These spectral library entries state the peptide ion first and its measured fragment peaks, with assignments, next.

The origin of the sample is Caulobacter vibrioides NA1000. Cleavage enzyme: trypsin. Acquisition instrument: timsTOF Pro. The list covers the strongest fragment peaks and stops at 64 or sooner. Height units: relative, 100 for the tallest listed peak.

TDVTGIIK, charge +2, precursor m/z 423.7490
217.081 6 = b2
240.134 9 = int. VTG-H2O
244.165 8
253.118 3
258.146 6 = int. VTG
260.196 21 = y2
264.075 2
270.159 2
271.149 2
272.159 23 = int. TGI
280.129 2
286.138 2
288.153 3 = a3
325.219 3
343.233 16
350.103 2
355.163 9
356.156 4
357.250 2
371.220 3
371.235 5
372.228 3
373.170 18 = int. DVTG
373.279 4 = y3
374.211 3
375.151 3
385.242 5 = int. TGII
398.475 3
399.190 4 = b4-H2O
406.243 4
408.200 3
427.261 2
430.303 31 = y4
439.202 2
440.288 2
456.317 3
458.259 3
458.297 2
460.280 3
466.296 3
468.248 4
470.222 2
482.260 3
485.312 2
486.219 2
486.256 2
486.315 3
487.255 3
490.242 2
492.310 2
513.339 2 = y5-H2O
521.285 2
531.348 72 = y5
531.355 24
540.303 2
586.391 2
587.292 2 = b6
603.383 4
612.411 5 = y6-H2O
615.370 2
630.419 100 = y6
729.439 2
745.446 57 = y7
771.432 2
Estimated confidence: 99%

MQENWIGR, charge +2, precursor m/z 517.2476
201.086 8
232.140 25 = y2
244.093 10
248.087 9
272.167 26
326.166 11
332.170 7
345.224 33 = y3
355.116 11
359.240 17
364.157 7
371.213 10
371.226 13
371.240 10
380.175 11
383.213 8
389.147 15 = b3
407.206 8
416.260 10
419.222 7
435.215 7
447.193 9
458.274 66
462.227 7
465.202 8
474.265 22
508.732 22 = precursor-NH3++
509.271 8
531.297 26 = y4
541.198 9
560.266 12
571.358 67
572.140 7
587.353 23
605.290 8
633.294 8
645.347 56 = y5
658.390 36
661.267 11
672.369 12
672.407 71
741.423 13
757.377 7
774.355 8
774.386 100 = y6
775.422 13
786.358 11
791.420 8
801.402 9
801.445 99
805.425 55
872.469 23
872.507 19
883.450 11
884.441 37 = y7-H2O
885.425 30 = y7-NH3
885.515 8
902.418 11
902.455 21 = y7
904.459 26
997.481 13
998.458 17
999.562 11
1033.489 34 = precursor
Estimated confidence: 99%

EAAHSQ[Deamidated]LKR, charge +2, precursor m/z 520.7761
258.113 13
303.215 23 = y2
385.221 29 = y6++
400.727 33
403.197 18
409.177 11 = b4
413.110 22
485.747 23
497.204 11
511.768 100 = precursor-H2O++
522.770 26
545.346 14 = y4
632.364 6 = y5
769.432 15 = y6
840.468 26 = y7
949.346 19
Estimated confidence: 95%

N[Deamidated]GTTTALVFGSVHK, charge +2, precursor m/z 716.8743
210.084 5
256.092 5 = b3-H2O
267.164 7
273.106 5
274.099 8 = b3
274.143 10
274.151 5
333.115 6
339.131 15
341.125 6
347.194 5
351.126 5
353.200 5
357.139 16 = b4-H2O
395.154 5
396.146 5
399.202 4
422.165 7
432.175 5
433.216 4
440.176 8
458.187 19 = b5-H2O
467.190 7
469.192 6
476.203 16 = b5
482.202 4
485.197 6
493.207 5
510.281 4
511.214 34
520.808 5
527.292 49 = y5
529.225 20 = b6-H2O
546.267 4
547.230 8 = b6
548.223 5
562.309 6
580.316 5
580.829 20
616.305 5
624.298 9
625.817 5
632.350 10
640.323 4
641.847 6
642.305 5 = b7-H2O
656.343 9 = y6-H2O
660.319 21 = b7
667.845 12
674.359 75 = y6
674.371 32
675.395 5
676.346 6
676.857 5
698.868 19
740.416 6
742.365 8 = b8-NH3
742.385 7
759.388 15 = b8
773.429 74 = y7
886.511 51 = y8
957.550 31 = y9
1058.597 35 = y10
1432.745 100 = precursor
Estimated confidence: 98%

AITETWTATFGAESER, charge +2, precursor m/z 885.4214
231.093 5
268.167 8 = b3-H2O
286.180 6 = b3
314.130 11
332.142 14
391.194 16 = y3
397.210 25 = b4-H2O
403.179 6
415.221 14 = b4
470.205 9
470.264 7
471.248 11
488.268 9 = a5
498.253 26 = b5-H2O
500.215 9
516.265 57 = b5
518.225 7 = int. TETW
520.237 28 = y4
537.250 5
537.280 5
545.234 6
571.255 15
591.267 17 = y5
614.300 5
638.313 6
648.295 69 = y6
656.329 10
666.323 18
669.316 6 = y12-H2O++
672.299 8
674.352 10 = a6
684.336 47 = b6-H2O
690.304 7
702.345 21 = b6
757.381 5
760.349 8
775.395 6 = a7
775.855 6
784.361 27 = y14-H2O++
785.383 19 = b7-H2O
795.367 74 = y7
803.388 30 = b7
804.416 5
838.409 11
856.420 9 = b8-H2O
874.451 7
875.432 7
896.413 54 = y8
920.408 7
957.472 6 = b9-H2O
967.442 57 = y9
975.461 6 = b9
976.481 7
1068.498 100 = y10
1086.529 6
1104.526 15 = b10-H2O
1254.568 40 = y11
1355.630 11 = y12
1485.678 11
1585.703 40 = y14
1713.870 5
1751.824 53
1755.833 6
1769.836 100 = precursor
Estimated confidence: 99%